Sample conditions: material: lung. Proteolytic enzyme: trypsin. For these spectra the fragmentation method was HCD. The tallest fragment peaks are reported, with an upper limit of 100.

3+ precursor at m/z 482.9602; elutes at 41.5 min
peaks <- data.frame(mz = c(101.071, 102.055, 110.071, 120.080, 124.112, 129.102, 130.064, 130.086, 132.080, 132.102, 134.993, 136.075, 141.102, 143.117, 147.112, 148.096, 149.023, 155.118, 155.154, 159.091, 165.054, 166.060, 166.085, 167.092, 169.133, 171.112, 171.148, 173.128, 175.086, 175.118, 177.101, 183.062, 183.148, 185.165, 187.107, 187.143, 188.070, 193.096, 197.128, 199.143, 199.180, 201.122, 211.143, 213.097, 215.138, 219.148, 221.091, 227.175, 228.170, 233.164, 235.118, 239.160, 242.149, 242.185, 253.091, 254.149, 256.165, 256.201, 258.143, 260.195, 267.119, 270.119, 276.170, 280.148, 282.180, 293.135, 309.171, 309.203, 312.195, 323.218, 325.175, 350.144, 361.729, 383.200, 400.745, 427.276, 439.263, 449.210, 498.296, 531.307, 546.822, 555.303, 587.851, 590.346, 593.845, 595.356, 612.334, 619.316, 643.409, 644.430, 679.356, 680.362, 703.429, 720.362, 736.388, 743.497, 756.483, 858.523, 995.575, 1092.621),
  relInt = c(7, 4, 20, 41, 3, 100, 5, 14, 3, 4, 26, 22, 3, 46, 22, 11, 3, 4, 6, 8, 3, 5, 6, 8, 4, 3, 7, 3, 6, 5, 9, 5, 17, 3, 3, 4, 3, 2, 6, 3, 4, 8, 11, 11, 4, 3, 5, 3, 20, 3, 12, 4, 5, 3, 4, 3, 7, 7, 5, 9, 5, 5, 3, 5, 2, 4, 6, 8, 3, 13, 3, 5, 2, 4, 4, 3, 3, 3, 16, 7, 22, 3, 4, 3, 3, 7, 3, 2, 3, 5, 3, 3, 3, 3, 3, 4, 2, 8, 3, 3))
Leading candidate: [Carbamidomethyl]-VVVPHDVGLTILK (prob. 0.70)
Measured neutral mass: 1445.859 Da
Marked peaks: y1 147.112, y2 260.195, y3 2+ 187.143, y6 644.430, y7 743.497, y8 858.523, y9 995.575, y9 2+ 498.296, y10 2+ 546.822, b2 256.165, y1-NH3 130.086, y2-H2O 242.185, a1 129.102, a2 228.170, int(PHD) 350.144, int(VPHD) 449.210, int(PHDVGL) 619.316, immonium H 110.071